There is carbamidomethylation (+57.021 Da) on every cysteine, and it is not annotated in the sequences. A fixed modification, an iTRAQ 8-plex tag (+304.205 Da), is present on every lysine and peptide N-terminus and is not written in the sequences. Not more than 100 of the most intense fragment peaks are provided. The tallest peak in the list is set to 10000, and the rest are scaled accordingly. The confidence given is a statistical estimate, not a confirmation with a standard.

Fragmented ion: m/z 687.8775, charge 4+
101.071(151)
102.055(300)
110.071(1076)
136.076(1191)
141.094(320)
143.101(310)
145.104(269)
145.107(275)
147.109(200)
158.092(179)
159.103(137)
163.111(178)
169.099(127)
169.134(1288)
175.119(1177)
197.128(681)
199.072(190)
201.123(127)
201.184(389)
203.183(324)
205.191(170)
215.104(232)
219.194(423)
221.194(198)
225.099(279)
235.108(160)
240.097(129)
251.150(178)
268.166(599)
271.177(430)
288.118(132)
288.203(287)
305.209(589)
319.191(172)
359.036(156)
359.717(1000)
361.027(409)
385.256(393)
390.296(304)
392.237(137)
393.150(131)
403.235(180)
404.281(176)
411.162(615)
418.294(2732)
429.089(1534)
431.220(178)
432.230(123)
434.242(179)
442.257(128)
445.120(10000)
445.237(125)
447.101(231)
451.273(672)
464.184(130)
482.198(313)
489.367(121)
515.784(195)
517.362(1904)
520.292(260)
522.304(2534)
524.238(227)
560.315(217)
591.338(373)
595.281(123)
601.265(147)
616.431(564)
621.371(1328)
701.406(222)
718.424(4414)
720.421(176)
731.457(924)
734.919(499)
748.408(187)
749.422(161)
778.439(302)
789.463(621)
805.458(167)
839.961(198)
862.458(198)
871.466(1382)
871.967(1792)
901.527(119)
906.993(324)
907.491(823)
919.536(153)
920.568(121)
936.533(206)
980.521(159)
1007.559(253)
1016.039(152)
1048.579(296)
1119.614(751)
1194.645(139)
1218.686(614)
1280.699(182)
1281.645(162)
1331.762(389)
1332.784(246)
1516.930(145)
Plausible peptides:
  IVVDTSEAVIHSADAFAPVAYLR - 99%
PTMs: only the fixed ones
Elemental formula: C118[13C]7H198N31[15N]O37
Mass error: +0.3 ppm
Backbone bonds with an ion: 20 of 22
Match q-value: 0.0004
Residues whose order the peaks leave open: T5-S6, A13-D14
Fragment ions:
mz,ion
102.055,imm(E)
110.071,imm(H)
136.076,imm(Y)
158.092,y1-NH3
169.099,int. AP
169.134,int. PV-CO
175.119,y1
197.128,int. PV
215.104,int. VD
225.099,int. HS
235.108,int. AY
251.150,int. IH
268.166,int. APV
271.177,y2-NH3
288.118,int. SEA
288.203,y2
305.209,tag ion
359.717,y6++
390.296,a1
411.162,int. HSAD
418.294,b1
434.242,y3-NH3
451.273,y3
489.367,a2
517.362,b2
522.304,y4
616.431,b3
621.371,y5
701.406,y6-NH3
718.424,y6
731.457,b4
734.919,b11++
778.439,b12++
789.463,y7
862.458,b14-H2O++
871.466,b14++
871.967,b14++ isotope
901.527,b6-H2O
906.993,b15++
919.536,b6
936.533,y8
980.521,b16++
1007.559,y9
1016.039,b17++
1048.579,b7
1119.614,b8
1218.686,b9
1331.762,b10
1332.784,b10 isotope

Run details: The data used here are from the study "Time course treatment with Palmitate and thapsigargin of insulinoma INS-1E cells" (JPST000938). Species of origin: Rattus rattus. Recorded for this sample: material: INS-1E insulinoma cells; strain: INS-1E. Enzymatic digestion was performed using trypsin. Fragmentation was carried out by HCD, with LTQ Orbitrap Velos as the instrument.